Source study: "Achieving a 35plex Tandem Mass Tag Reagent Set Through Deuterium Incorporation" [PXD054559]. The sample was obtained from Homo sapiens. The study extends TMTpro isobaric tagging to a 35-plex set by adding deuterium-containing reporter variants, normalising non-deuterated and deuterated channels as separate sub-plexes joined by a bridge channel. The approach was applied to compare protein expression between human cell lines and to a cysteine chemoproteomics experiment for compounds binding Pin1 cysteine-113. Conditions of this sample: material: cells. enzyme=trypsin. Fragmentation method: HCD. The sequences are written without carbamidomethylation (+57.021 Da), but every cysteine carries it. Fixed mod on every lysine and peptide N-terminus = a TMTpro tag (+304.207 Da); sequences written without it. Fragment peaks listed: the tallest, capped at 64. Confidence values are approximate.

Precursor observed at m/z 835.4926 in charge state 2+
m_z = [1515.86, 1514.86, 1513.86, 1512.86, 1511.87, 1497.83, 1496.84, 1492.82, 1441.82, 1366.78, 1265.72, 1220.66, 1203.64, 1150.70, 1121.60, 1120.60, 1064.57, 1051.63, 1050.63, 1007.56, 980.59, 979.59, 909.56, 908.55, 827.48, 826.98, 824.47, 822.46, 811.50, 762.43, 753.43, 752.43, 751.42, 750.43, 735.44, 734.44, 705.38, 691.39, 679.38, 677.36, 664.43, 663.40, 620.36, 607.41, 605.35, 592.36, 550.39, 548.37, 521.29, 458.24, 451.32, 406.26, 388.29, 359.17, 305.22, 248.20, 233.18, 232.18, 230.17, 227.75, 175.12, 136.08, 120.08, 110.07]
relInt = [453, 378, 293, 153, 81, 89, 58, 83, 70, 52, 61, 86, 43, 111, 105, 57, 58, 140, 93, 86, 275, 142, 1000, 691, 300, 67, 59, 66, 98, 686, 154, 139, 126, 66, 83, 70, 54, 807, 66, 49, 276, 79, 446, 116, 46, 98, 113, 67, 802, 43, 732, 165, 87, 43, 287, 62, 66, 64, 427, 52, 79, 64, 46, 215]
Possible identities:
1. TDVAAPFGGVK, probability 99%
Modifications: only the fixed ones | Molecular formula: C64[13C]14H126N14[15N]4O21 | Calculated mass: 1668.9696 Da | Precursor mass error: +0.6 ppm | Intensity explained: 50% | Cleavages seen: 10 of 10 | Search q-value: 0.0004 | Residues whose order the peaks leave open: none
Assigned peaks:
m/z 691.39: b4
m/z 521.29: b2
m/z 451.32: y1
m/z 908.55: y6
m/z 762.43: b5
m/z 620.36: b3
m/z 305.22: tag ion
m/z 664.43: y4
m/z 406.26: b1
m/z 979.59: y7
m/z 607.41: y3
m/z 550.39: y2
m/z 811.50: y5
m/z 592.36: a3
m/z 1050.63: y8
m/z 663.40: a4
m/z 734.44: a5
m/z 826.98: prec-NH3²⁺
m/z 1120.60: b9
m/z 120.08: Imm-F
m/z 359.17: PFGG internal
m/z 458.24: PFGGV internal